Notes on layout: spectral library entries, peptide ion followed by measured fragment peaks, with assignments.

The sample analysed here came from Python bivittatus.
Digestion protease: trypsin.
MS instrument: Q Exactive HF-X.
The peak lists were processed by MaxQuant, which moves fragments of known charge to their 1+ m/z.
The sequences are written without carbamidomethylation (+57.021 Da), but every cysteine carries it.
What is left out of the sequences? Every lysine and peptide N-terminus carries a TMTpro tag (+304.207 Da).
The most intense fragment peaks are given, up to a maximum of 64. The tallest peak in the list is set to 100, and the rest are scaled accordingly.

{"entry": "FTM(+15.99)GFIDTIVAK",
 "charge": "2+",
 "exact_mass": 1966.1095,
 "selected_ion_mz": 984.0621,
 "peakList": [[110.072,8],[120.081,19,"Imm-F"],[136.076,12],[175.119,6],[205.097,4],[230.170,18],[232.177,5],[233.180,18],[267.116,5],[305.214,25,"whole tag"],[323.225,10],[388.288,9],[418.299,6],[424.289,11,"a1"],[451.320,61,"y1"],[452.283,25,"b1"],[468.236,6],[505.331,5,"y2-NH3"],[522.357,37,"y2"],[538.266,5],[553.331,11,"b2"],[580.363,11],[620.360,7],[621.426,29,"y3"],[636.368,6,"b3-CH4SO"],[681.411,16],[693.389,5,"b4-CH4SO"],[734.509,8,"y4"],[749.400,8],[752.448,14],[835.558,20,"y5"],[840.458,11,"b5-CH4SO"],[866.490,15],[878.443,14],[904.456,11,"b5"],[935.463,8],[950.585,13,"y6"],[953.542,8,"b6-CH4SO"],[979.573,6],[1063.669,8,"y7"],[1068.569,16,"b7-CH4SO"],[1082.499,20],[1132.567,9,"b7"],[1139.521,21],[1169.618,10,"b8-CH4SO"],[1233.617,6,"b8"],[1264.690,6],[1267.760,7,"y9"],[1282.700,9,"b9-CH4SO"],[1286.588,10],[1324.779,11],[1351.636,11],[1381.771,13,"b10-CH4SO"],[1415.632,11],[1445.771,7,"b10"],[1451.849,5,"y11-CH4SO"],[1452.817,6],[1516.813,5,"b11"],[1742.985,72],[1805.989,12],[1807.982,6],[1903.118,100],[1949.106,5],[1967.116,54,"p"]]}
Reliability: 99%